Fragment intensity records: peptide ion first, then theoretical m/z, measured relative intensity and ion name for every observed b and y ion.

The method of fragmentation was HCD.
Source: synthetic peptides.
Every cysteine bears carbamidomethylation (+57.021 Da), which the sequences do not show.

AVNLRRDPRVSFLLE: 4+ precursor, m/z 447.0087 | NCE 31
148.060 56 y1
171.113 1 b2
261.145 7 y2
355.725 2 b6^2
413.238 74 b7^2
422.246 11 b11^3
471.269 56 b12^3
508.963 100 b13^3
538.974 2 y13^3
546.658 16 b14^3
554.341 2 b5
571.997 2 y14^3
632.865 2 b11^2
706.399 40 b12^2
707.397 11 y6
762.942 37 b13^2
825.469 7 b7

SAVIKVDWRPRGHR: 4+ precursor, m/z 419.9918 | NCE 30
159.076 13 b2
175.119 12 y1
258.145 8 b3
311.680 3 y5^2
312.178 1 y2
322.183 100 y7^3
393.548 4 y9^3
436.246 34 y10^3
436.923 5 b11^3
473.941 63 y11^3
482.770 27 y7^2
501.616 3 b13^3
506.964 55 y12^3
530.643 9 y13^3
540.284 4 y8^2
589.818 9 y9^2
653.866 11 y10^2
654.880 2 b11^2
710.408 2 y11^2
713.419 8 b7

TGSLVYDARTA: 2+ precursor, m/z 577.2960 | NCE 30
159.076 11 b2
246.108 29 b3
347.204 2 y3
359.193 17 b4
418.241 35 y4
458.261 10 b5
533.268 23 y5
696.331 100 y6
795.400 65 y7
908.484 17 y8
995.516 10 y9
1052.537 3 y10

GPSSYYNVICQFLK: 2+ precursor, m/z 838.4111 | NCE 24
147.113 21 y1
155.081 16 b2
242.114 19 b3
260.197 13 y2
329.146 13 b4
407.265 16 y3
492.209 21 b5
535.324 14 y4
592.810 2 y9^2
655.272 13 b6
674.342 2 y10^2
695.354 60 y5
717.858 2 y11^2
761.374 2 y12^2
769.315 5 b7
808.439 87 y6
809.900 11 y13^2
868.384 14 b8
907.507 33 y7
981.468 16 b9
1021.550 75 y8
1141.498 6 b10
1184.613 100 y9
1269.557 5 b11
1347.677 32 y10
1416.625 6 b12
1434.709 23 y11
1521.741 19 y12
1529.709 7 b13

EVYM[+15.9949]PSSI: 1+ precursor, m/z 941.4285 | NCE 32
132.102 3 y1
219.134 12 y2
229.118 29 b2
306.166 10 y3
392.182 53 b3
403.219 100 y4
539.217 14 b4
550.254 10 y5

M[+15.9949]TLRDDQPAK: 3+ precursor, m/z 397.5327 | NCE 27
147.113 27 y1
158.105 12 y3^2
218.150 14 y2
249.090 5 b2
315.203 61 y3
374.668 3 b6^2
415.212 17 y7^2
438.698 3 b7^2
443.261 8 y4
471.754 100 y8^2
518.276 4 b4
522.278 56 y9^2
558.288 4 y5
673.315 4 y6
748.329 3 b6
876.388 8 b7

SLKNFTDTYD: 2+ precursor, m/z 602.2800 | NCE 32
134.045 30 y1
201.123 24 b2
297.108 100 y2
329.218 6 b3
346.192 2 b6^2
398.156 5 y3
403.706 9 b7^2
443.261 16 b4
454.230 22 b8^2
513.183 1 y4
590.330 20 b5
614.230 1 y5
691.377 18 b6
806.404 31 b7
907.452 40 b8
1003.437 18 y8

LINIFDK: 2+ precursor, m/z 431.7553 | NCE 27
227.175 20 b2
341.218 4 b3
522.292 13 y4
636.335 100 y5
749.419 26 y6